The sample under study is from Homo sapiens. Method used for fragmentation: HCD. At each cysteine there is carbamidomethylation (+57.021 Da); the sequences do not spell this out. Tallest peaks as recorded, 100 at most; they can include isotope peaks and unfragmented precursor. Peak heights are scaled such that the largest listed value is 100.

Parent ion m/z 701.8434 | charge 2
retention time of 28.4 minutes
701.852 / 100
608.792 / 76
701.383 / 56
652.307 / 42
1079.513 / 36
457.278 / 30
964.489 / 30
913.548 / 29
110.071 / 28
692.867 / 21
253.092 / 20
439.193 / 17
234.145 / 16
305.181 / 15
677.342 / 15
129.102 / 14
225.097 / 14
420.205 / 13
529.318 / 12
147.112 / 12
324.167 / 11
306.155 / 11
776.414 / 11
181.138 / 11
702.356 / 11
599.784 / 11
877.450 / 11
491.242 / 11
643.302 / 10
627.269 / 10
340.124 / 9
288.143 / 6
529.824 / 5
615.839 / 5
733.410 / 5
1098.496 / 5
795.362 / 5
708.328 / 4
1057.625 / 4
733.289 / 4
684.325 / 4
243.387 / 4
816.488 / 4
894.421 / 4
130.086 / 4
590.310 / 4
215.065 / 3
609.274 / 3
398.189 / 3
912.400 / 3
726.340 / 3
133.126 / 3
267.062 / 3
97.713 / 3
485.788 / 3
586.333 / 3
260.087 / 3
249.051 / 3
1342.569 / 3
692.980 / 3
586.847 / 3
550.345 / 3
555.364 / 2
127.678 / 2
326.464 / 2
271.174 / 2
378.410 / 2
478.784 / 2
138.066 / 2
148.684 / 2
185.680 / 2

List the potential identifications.
VSHDSTVSVADASK
Chance of being right: 0.99

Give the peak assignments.
110.07 [immonium H], 129.10 [y1-H2O], 130.09 [y1-NH3], 147.11 [y1], 225.10 [SH internal], 234.15 [y2], 253.09 [HD internal], 305.18 [y3], 306.16 [b3-H2O], 324.17 [b3], 340.12 [SHD internal], 398.19 [b8-H2O++], 420.21 [y4], 439.19 [b4], 491.24 [y5], 590.31 [y6], 599.78 [y12-H2O++], 608.79 [y12++], 627.27 [b6], 643.30 [y13-H2O++], 652.31 [y13++], 677.34 [y7], 708.33 [b7-H2O], 726.34 [b7], 776.41 [y8], 795.36 [b8-H2O], 877.45 [y9], 894.42 [b9-H2O], 964.49 [y10], 1079.51 [y11], 1098.50 [b11]

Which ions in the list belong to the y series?
y1, y2, y3, y4, y5, y6, y7, y8, y9, y10, y11, y12 and y13.

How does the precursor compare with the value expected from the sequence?
We calculate m/z 701.8441, so the error is -1.0 ppm.